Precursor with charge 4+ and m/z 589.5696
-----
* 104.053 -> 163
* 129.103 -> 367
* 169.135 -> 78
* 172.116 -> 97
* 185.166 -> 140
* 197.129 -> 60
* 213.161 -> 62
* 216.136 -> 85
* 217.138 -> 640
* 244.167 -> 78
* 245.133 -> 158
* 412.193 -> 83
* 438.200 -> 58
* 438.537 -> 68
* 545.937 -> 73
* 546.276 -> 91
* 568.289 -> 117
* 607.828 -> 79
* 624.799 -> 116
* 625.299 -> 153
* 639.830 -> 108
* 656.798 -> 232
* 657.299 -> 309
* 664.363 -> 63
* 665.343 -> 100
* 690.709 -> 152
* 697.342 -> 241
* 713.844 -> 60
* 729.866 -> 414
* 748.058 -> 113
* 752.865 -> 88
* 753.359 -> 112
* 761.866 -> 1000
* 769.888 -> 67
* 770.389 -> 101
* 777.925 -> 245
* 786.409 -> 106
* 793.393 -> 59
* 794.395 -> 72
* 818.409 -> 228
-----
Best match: IGDPTGKSETRKPMTPEELLR (confidence 0.60)
Peaks accounted for:
* 690.709 = y18^3
* 748.058 = y20^3
* 104.053 = Imm-M

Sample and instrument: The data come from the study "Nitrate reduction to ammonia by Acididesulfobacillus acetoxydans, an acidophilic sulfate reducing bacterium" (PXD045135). Taxon: Acididesulfobacillus acetoxydans. Recorded for this sample: strain: DSM 29876; material: cells; medium: anoxic basal medium with glycerol and yeast extract; time: mid-exponential phase; treatment: sulfate as electron acceptor (20 mM sulfate). Digestion was done with trypsin. Acquired on Orbitrap Exploris 480 with HCD.